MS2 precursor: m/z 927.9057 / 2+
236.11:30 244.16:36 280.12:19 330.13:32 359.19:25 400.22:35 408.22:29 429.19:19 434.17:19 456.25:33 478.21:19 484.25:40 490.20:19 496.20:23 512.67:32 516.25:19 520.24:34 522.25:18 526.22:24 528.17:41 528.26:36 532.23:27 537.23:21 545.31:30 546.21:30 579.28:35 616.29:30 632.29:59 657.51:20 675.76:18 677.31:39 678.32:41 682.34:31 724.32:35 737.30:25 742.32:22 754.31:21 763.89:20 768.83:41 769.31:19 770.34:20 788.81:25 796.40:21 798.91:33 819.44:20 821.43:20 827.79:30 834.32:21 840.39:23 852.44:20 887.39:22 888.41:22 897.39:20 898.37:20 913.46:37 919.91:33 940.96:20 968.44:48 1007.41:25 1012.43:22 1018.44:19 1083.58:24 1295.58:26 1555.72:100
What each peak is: 244.16 -> y2 +PK, 359.19 -> y3 +D, 522.25 -> y4 +Y, 724.32 -> y6 +SD, 887.39 -> y7 +Y, 677.31 -> b6, 840.39 -> b7 +Y, 968.44 -> b8 +Q, 546.21 -> b5-H2O
Call: AYAEEIYQYSDYDPK [high]
Precursor error: -1.5 ppm | Share of listed intensity explained: 15% | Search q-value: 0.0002 | Protein match: Glycosyl hydrolase (CCNA_02102, A0A0H3C8Z0) | Protein positions: 180-194 | Protein's organism: Caulobacter vibrioides | Neutral mass: 1853.797 Da | Order not shown by the fragments: A1-I6, S10-D11, P14-K15

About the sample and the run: Species sampled: Caulobacter vibrioides NA1000. Sample conditions: strain: NA1000; medium: PYE. Cleaved with trypsin. Instrument | timsTOF Pro.